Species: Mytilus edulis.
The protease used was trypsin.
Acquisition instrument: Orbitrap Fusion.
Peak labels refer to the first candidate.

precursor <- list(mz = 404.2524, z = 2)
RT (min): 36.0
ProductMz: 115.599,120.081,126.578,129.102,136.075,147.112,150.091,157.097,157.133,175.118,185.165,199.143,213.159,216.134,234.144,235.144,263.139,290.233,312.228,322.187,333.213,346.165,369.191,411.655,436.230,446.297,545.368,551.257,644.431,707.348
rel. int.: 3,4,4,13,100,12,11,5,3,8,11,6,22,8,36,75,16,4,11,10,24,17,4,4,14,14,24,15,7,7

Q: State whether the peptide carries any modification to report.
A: No reportable modification.

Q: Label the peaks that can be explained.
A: 147.112 is y1, 234.144 is y2, 333.213 is y3, 446.297 is y4, 545.368 is y5, 644.431 is y6, 263.139 is b2, 129.102 is y1-H2O, 216.134 is y2-H2O, 235.144 is a2, 185.165 is VL-CO internal, 199.143 is VV internal, 213.159 is VL internal, 312.228 is VVL internal, 136.075 is Imm-Y

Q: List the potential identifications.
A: YVVLVSK (prob. 0.99)